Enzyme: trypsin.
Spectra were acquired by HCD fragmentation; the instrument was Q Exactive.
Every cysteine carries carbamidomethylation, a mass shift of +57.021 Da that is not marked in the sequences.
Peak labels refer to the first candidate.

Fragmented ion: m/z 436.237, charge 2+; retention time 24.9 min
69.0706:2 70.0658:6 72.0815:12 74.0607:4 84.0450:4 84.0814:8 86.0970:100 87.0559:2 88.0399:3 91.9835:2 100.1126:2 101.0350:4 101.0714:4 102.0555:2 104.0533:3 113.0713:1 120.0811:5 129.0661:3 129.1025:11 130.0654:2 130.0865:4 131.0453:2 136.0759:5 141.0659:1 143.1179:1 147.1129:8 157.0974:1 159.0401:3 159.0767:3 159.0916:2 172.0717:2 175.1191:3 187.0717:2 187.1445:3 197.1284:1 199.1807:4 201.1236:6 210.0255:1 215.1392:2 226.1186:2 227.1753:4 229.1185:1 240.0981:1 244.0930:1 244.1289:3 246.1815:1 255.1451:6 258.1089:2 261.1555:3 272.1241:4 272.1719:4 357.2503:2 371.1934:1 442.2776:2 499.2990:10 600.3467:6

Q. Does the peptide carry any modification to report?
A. Yes, list carbamylation on the N-terminus.

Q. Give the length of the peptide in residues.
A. It contains 8 residues.

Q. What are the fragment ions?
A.
| m/z | ion |
|---|---|
| 70.0658 | immonium P |
| 74.0607 | immonium T |
| 86.0970 | immonium L/I |
| 88.0399 | immonium D |
| 131.0453 | a1 |
| 141.0659 | internal TG-18 |
| 159.0401 | b1 |
| 159.0767 | internal TG |
| 175.1191 | y1 |
| 187.1445 | internal IT-28 |
| 197.1284 | internal IT-18 |
| 215.1392 | internal IT |
| 244.1289 | a2 |
| 255.1451 | y2-17 |
| 272.1241 | b2 |
| 272.1719 | y2 |
| 442.2776 | y4 |
| 499.2990 | y5 |
| 600.3467 | y6 |

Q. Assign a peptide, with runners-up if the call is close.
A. [Carbamyl]-DITGGLPR
Confidence: 0.85
Other contenders: something else (0.15)

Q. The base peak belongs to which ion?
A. The ion immonium L/I accounts for m/z 86.0970: the immonium ion of leucine or isoleucine.

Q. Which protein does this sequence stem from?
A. DNA-directed RNA polymerase subunit beta' (rpoC, A0A191W0Z3), residues 1133 to 1140.